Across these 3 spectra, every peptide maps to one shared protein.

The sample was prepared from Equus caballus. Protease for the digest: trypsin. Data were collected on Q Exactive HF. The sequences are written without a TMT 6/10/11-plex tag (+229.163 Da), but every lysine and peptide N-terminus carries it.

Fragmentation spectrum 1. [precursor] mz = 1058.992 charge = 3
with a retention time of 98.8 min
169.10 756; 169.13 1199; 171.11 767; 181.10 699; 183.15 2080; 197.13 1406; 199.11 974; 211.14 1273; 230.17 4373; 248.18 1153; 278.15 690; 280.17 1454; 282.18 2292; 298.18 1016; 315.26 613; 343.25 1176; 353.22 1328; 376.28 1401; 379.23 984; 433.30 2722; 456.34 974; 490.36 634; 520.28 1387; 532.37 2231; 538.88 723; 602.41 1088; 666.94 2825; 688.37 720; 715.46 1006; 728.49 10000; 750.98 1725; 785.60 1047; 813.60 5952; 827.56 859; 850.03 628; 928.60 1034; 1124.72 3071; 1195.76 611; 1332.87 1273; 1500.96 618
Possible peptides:
1. IIKPPPVEPAPTPIAAPVTVPVVGK | confident, 99%
Peak assignments:
376.28  y1
433.30  y2
532.37  y3
728.49  y5
827.56  y6
928.60  y7
1124.72  y9
1195.76  y10
343.25  b1
456.34  b2
813.60  b3
602.41  b7^2
1332.87  b8
666.94  b8^2
715.46  b9^2
1500.96  b10
750.98  b10^2
850.03  b12^2
315.26  a1
785.60  a3
169.10  int PA
169.13  int PV-CO
171.11  int PT-CO
181.10  int PT-H2O
183.15  int PI-CO
197.13  int PV
199.11  int PT
211.14  int PI
280.17  int PVT-H2O
282.18  int PIA
298.18  int PVT
353.22  int PIAA
520.28  int PPPVE
230.17  tag ion

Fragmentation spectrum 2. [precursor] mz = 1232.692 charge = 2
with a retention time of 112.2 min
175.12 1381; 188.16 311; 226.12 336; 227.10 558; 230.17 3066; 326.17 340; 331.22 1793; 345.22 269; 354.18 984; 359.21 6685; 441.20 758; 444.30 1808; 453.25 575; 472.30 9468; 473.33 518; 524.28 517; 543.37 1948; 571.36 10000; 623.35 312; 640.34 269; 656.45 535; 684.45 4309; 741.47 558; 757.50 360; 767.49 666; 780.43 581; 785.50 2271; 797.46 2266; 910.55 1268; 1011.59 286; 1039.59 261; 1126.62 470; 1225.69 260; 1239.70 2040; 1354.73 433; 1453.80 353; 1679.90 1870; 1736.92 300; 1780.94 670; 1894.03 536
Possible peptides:
1. ELVITPEVDLSEIPGAQVAVR | confident, 99%
Peak assignments:
175.12  y1
345.22  y3
797.46  y8
910.55  y9
1039.59  y10
1126.62  y11
1239.70  y12
1354.73  y13
1453.80  y14
1679.90  y16
1780.94  y17
1894.03  y18
359.21  b1
472.30  b2
571.36  b3
684.45  b4
785.50  b5
1011.59  b7
1225.69  b9
780.43  y8-NH3
767.49  b5-H2O
331.22  a1
543.37  a3
656.45  a4
757.50  a5
226.12  int PGA
227.10  int PE
326.17  int PEV
354.18  int PGAQ
441.20  int PEVD
453.25  int PGAQV
524.28  int PGAQVA
230.17  tag ion

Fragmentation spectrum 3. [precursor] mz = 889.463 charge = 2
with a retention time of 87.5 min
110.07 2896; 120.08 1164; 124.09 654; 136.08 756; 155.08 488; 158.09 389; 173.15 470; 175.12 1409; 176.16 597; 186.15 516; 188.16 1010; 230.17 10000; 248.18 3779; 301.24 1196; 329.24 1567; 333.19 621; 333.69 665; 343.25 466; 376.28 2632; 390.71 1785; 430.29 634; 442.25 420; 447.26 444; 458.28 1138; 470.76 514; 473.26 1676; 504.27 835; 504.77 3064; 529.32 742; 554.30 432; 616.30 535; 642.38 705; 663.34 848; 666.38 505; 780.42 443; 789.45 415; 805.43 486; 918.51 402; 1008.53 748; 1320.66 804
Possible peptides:
1. VEPSYLMLPGESAR | confident, 99%
Peak assignments:
175.12  y1
333.19  y3
616.30  y6
1320.66  y12
329.24  b1
458.28  b2
805.43  b5
918.51  b6
158.09  y1-NH3
301.24  a1
430.29  a2
136.08  Imm-Y
230.17  tag ion

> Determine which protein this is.
Titin (TTN, A0A5F5PKC5).